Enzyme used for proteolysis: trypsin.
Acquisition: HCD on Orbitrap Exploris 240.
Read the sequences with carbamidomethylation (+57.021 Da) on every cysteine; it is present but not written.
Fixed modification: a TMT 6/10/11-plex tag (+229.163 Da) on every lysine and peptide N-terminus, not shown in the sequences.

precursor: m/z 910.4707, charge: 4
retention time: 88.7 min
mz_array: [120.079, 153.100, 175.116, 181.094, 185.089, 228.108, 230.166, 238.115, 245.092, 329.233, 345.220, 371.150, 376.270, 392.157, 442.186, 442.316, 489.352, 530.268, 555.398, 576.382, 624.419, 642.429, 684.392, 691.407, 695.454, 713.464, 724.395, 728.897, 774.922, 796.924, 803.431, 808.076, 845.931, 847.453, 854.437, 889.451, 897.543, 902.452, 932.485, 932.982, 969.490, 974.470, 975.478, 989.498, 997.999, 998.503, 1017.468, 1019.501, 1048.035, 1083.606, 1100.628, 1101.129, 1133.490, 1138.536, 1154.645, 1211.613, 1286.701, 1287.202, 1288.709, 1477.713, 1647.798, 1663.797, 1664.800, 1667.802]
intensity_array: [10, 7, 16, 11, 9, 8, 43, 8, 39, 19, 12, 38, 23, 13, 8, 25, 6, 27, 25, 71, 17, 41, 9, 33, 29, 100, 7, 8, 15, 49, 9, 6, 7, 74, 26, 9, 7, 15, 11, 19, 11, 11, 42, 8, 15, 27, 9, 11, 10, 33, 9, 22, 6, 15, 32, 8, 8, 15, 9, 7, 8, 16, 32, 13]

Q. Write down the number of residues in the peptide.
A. A total of 27 residues.

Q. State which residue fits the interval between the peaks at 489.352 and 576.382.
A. Gap 87.030: serine (S), residue mass 87.032.

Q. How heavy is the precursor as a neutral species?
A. Multiplying (m/z − 1.00728) by 4 gives a neutral mass of 3637.854 Da.

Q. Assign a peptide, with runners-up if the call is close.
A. VIISAPSADAPM[Oxidation]FVMGVN[Deamidated]HEKYDN[Deamidated]SLK - 0.90; else VIISAPSADAPMFVM[Oxidation]GVN[Deamidated]HEKYDN[Deamidated]SLK - 0.05
Localization is not certain.

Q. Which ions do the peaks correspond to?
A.
120.079 → imm F
185.089 → int(PS)
230.166 → tag ion
245.092 → int(PM[Oxidation])
329.233 → b1+
371.150 → int(PSAD)
376.270 → y1+
392.157 → int(PM[Oxidation]F)
442.186 → int(PSADA)
442.316 → b2+
489.352 → y2+
555.398 → b3+
576.382 → y3+
624.419 → b4-H2O+
642.429 → b4+
691.407 → y4+
695.454 → b5-H2O+
713.464 → b5+
796.924 → y9++
845.931 → y10-NH3++
854.437 → y10++
897.543 → b7+
932.485 → y12++
932.982 → y12++ M+1
969.490 → y6+
997.999 → y13++
998.503 → y13++ M+1
1083.606 → b9+
1154.645 → b10+

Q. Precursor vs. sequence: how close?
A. Since the calculated m/z is 910.4818, the error works out to -12.2 ppm.